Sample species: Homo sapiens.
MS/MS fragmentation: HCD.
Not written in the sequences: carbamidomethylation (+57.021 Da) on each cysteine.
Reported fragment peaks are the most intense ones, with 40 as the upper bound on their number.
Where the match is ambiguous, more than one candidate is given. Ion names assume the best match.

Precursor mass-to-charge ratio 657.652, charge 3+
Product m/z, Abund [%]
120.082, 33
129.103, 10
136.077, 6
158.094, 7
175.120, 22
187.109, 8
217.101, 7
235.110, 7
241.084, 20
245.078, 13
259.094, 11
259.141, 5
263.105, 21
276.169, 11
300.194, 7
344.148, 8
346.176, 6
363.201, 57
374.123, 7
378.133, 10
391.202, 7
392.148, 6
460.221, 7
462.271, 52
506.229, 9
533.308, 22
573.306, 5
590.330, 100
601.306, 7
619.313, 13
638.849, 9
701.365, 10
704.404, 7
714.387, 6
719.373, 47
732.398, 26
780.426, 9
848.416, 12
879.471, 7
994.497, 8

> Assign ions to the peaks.
175.120 = y1 +R | 363.201 = y3 +ST | 462.271 = y4 +V | 533.308 = y5 +A | 590.330 = y6 +G | 719.373 = y7 +E | 848.416 = y8 +E | 391.202 = b3 +KFD | 506.229 = b4 +D | 619.313 = b5 +L | 732.398 = b6 +I | 879.471 = b7 +F | 994.497 = b8 +D | 158.094 = y1-NH3 | 346.176 = y3-NH3 | 573.306 = y6-NH3 | 701.365 = y7-H2O | 601.306 = b5-H2O | 714.387 = b6-H2O | 704.404 = a6 | 187.109 = internal VS | 235.110 = internal FD-CO | 241.084 = internal EE-H2O | 245.078 = internal DE | 259.094 = internal EE | 263.105 = internal FD | 344.148 = internal DDL | 374.123 = internal DEE | 378.133 = internal FDD | 392.148 = internal FDE | 120.082 = immonium F

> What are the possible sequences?
KFDDLIFDEEEGAVSTR
Est. probability: 0.99

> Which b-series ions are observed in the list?
b3, b4, b5, b6, b7 and b8.

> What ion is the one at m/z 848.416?
The ion observed at m/z 848.416 is y8. It represents the last 8 residues (EEGAVSTR), charge 1+.